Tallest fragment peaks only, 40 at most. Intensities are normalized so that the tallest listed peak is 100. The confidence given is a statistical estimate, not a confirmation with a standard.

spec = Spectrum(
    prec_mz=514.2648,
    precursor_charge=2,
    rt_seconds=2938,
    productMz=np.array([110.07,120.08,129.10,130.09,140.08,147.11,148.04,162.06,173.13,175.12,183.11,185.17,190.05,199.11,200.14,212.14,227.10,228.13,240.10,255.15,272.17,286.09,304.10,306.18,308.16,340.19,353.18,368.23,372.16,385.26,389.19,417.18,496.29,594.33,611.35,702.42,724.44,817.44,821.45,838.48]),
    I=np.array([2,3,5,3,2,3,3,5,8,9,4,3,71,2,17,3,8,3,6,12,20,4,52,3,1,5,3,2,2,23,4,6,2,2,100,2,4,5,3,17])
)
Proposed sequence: [+42.0106]-M[+15.9949]NLPEIPR
P(correct): 99%
Modifications: acetylation on the N-terminus and oxidation on M1
Share of listed intensity explained: 89%
Bond coverage: 6 of 7
Order not fixed by the main ion series: P4-E5
Annotated peaks: 611.35 [y5]; 190.05 [b1]; 304.10 [b2]; 385.26 [y3]; 272.17 [y2]; 200.14 [int. NL-CO]; 838.48 [y7]; 255.15 [y2-NH3]; 175.12 [y1]; 227.10 [int. PE]; 417.18 [b3]; 240.10 [b2-CH4SO]; 162.06 [a1]; 340.19 [int. LPE]; 286.09 [b2-H2O]; 724.44 [y6]; 389.19 [a3]; 306.18 [y5++]; 353.18 [b3-CH4SO]; 821.45 [y7-NH3]; 228.13 [int. NL]; 594.33 [y5-NH3]; 199.11 [int. PE-CO]; 368.23 [y3-NH3]; 496.29 [y4-H2O]

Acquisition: The specimen is from Homo sapiens. Precursor fragmentation: HCD.